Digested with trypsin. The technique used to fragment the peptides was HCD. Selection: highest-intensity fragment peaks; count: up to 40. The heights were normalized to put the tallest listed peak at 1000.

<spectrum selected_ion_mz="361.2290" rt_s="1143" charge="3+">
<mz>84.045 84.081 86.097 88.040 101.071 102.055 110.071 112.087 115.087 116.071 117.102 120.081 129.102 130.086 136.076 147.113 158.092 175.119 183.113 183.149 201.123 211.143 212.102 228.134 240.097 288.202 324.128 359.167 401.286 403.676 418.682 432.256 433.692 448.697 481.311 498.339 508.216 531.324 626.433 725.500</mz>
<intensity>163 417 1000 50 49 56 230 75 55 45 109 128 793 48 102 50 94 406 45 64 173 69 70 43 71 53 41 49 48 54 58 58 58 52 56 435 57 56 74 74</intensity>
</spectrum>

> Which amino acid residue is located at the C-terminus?
R = arginine.

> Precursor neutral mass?
It comes to 1080.665 Da, via (m/z − 1.00728) × 3.

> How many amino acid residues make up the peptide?
Length: 9 residues.

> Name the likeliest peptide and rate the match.
VQEVKPLIR
Match confidence: 0.99

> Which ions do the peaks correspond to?
84.045	immonium E-H2O
84.081	immonium K-NH3
86.097	immonium L/I
101.071	immonium Q
102.055	immonium E
112.087	immonium R-NH3
158.092	y1-NH3
175.119	y1
183.149	internal-PL-CO
211.143	internal-PL
228.134	b2
288.202	y2
401.286	y3
481.311	y4-NH3
498.339	y4
626.433	y5
725.500	y6